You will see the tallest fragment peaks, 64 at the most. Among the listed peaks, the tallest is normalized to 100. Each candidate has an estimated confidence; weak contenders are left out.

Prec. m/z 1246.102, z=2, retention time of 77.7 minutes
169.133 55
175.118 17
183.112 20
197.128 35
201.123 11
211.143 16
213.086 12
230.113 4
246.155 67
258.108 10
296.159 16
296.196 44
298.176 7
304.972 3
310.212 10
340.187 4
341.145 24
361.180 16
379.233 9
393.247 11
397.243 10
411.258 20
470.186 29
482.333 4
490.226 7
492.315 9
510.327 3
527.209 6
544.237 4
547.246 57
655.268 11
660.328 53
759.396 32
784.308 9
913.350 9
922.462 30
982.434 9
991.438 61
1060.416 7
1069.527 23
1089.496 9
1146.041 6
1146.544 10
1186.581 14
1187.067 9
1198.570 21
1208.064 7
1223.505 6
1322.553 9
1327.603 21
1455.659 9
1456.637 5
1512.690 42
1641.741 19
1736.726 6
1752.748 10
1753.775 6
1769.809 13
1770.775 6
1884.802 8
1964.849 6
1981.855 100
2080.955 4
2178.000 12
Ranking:
  VTLPVPDQEGQEEFYVLGEDAR, confident
Modified residues: none
Formula: C110H167N27O39
Calculated mass: 2490.1914 Da
Matched intensity: 87%
Protein match: UBX domain-containing protein 6 (Ubxn6, Q99PL6)
Species: Mus musculus
Residues the ladder does not order: V1-T2
Fragment assignments: [(1981.855, "y(17)"), (246.155, "y(2)"), (991.438, "y(17)(2+)"), (547.246, "y(5)"), (169.133, "int(PV-CO)"), (660.328, "y(6)"), (296.196, "b(3)-H2O"), (1512.690, "y(13)"), (197.128, "int(PV)"), (759.396, "y(7)"), (922.462, "y(8)"), (470.186, "int(PDQE)"), (341.145, "int(PDQ)"), (1069.527, "y(9)"), (1198.570, "y(10)"), (1327.603, "y(11)"), (411.258, "b(4)"), (183.112, "b(2)-H2O"), (1641.741, "y(14)"), (175.118, "y(1)"), (361.180, "y(3)"), (211.143, "int(LP)"), (1769.809, "y(15)"), (2178.000, "y(19)"), (213.086, "int(PD)"), (201.123, "b(2)"), (393.247, "b(4)-H2O"), (655.268, "int(PDQEGQ)"), (1146.544, "y(20)(2+) isotope"), (310.212, "int(LPV)"), (1752.748, "y(15)-NH3"), (258.108, "int(QE)"), (1089.496, "y(19)(2+)"), (982.434, "y(17)-H2O(2+)"), (1455.659, "y(12)"), (492.315, "b(5)-H2O"), (1884.802, "y(16)"), (490.226, "y(4)"), (1146.041, "y(20)(2+)"), (527.209, "int(PDQEG)"), (1964.849, "y(17)-NH3"), (482.333, "a(5)"), (230.113, "int(QE-CO)"), (2080.955, "y(18)"), (510.327, "b(5)")]

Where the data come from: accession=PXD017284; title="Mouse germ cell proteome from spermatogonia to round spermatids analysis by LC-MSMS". Sample source (organism): Mus musculus. Experimental condition: material: male germ cells; time: round spermatids; fraction: fraction 1. Proteolysis: trypsin. Mass spectrometer: Q Exactive HF. Fragmentation method: HCD.